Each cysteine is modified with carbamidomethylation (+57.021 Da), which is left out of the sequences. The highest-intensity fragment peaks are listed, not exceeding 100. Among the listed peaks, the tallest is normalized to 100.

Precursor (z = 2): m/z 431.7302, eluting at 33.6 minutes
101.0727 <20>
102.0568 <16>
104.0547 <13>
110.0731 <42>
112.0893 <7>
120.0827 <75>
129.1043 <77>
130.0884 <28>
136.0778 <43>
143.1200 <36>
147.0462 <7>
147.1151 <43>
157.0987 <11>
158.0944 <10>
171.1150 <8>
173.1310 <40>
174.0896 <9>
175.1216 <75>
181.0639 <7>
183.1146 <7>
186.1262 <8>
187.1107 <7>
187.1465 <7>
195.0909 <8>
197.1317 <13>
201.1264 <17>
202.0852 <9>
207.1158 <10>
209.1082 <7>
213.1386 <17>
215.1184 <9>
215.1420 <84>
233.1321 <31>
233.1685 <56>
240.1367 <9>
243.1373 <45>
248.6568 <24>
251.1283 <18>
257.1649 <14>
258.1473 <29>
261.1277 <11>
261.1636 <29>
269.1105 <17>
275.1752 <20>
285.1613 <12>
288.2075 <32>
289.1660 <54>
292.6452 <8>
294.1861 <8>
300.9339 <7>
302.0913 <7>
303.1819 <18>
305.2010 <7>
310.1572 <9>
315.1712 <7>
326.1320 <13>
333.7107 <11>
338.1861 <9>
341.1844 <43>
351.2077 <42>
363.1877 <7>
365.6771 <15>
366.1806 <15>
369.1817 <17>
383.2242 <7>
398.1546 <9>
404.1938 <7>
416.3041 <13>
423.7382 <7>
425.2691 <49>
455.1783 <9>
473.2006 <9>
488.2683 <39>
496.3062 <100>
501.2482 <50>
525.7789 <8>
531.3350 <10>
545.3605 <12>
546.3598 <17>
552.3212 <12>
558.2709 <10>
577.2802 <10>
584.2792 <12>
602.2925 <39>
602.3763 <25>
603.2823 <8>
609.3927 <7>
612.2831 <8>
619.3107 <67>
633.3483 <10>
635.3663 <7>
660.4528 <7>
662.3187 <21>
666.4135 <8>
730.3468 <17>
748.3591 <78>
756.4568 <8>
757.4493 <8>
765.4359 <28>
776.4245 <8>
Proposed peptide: LFTPDNR - strong, 90%
Modifications: none | Chemical formula: C38H59N11O12 | Theoretical neutral mass: 861.4345 Da | Bond coverage: 5 of 6 | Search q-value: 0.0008
Peaks accounted for:
- 175.1216: y1 +R
- 289.1660: y2 +N
- 404.1938: y3 +D
- 501.2482: y4 +P
- 251.1283: y4++
- 602.2925: y5 +T
- 261.1636: b2 +LF
- 158.0944: y1-NH3
- 292.6452: y5-H2O++
- 366.1806: y6-H2O++
- 233.1685: a2
- 112.0893: imm(R-NH3)
- 120.0827: imm(F)

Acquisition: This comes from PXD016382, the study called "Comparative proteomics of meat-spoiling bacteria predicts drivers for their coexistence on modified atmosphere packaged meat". Conditions of this sample: material: bacterial cells; medium: meat simulation medium; time: exponential growth phase. For digestion, trypsin was used. For these measurements the instrument was Q Exactive HF-X and fragmentation was done by HCD.